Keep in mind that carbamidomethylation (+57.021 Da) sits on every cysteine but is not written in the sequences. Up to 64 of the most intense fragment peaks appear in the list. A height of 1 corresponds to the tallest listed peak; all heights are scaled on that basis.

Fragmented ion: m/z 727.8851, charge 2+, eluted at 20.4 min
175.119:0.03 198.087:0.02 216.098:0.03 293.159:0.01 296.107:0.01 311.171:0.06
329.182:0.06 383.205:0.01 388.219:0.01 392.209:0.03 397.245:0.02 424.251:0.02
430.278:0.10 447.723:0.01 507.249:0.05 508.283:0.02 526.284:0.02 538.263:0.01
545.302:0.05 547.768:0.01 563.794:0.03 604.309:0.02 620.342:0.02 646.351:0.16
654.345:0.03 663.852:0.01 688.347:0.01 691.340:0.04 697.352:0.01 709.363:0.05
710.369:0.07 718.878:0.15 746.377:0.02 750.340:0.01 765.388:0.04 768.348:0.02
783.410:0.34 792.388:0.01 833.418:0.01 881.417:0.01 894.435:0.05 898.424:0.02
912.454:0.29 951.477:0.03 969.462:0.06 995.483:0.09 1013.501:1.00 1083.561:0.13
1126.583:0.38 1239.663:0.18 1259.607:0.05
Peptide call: QSLITEHTDAIAR
P(correct): 99%
Modifications: none
Formula: C61H103N19O22
Theoretical neutral mass: 1453.7525 Da
Backbone bonds with an ion: 10 of 12
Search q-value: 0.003
From protein: methylmalonate-semialdehyde dehydrogenase (CoA acylating) (PPAR00522_LOCUS416, A0A7S0UIT6)
Specificity: one end was not made by the enzyme
What each peak is: y9 at 1013.501, y10 at 1126.583, y7 at 783.410, y8 at 912.454, y11 at 1239.663, y6 at 646.351, precursor-H2O^2+ at 718.878, y4 at 430.278, y9-H2O at 995.483, b3 at 329.182, b3-H2O at 311.171, y5 at 545.302, y9^2+ at 507.249, y8-H2O at 894.435, b6-H2O at 654.345, y7^2+ at 392.209, y10^2+ at 563.794, y1 at 175.119, b2 at 216.098, b5-NH3 at 526.284, y11^2+ at 620.342, b2-H2O at 198.087, b4-H2O at 424.251, y7-H2O^2+ at 383.205, b7-NH3 at 792.388, y8-H2O^2+ at 447.723, y12^2+ at 663.852

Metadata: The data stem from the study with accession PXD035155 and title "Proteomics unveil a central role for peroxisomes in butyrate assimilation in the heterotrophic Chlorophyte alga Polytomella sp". Species: Polytomella sp. SAG 198.80. Experimental condition: strain: SAG 198.80; material: cells; medium: HBP medium with butyrate (1 gC/L); time: exponential growth phase. Peptides were generated by digestion with trypsin. Source instrument: Q Exactive HF.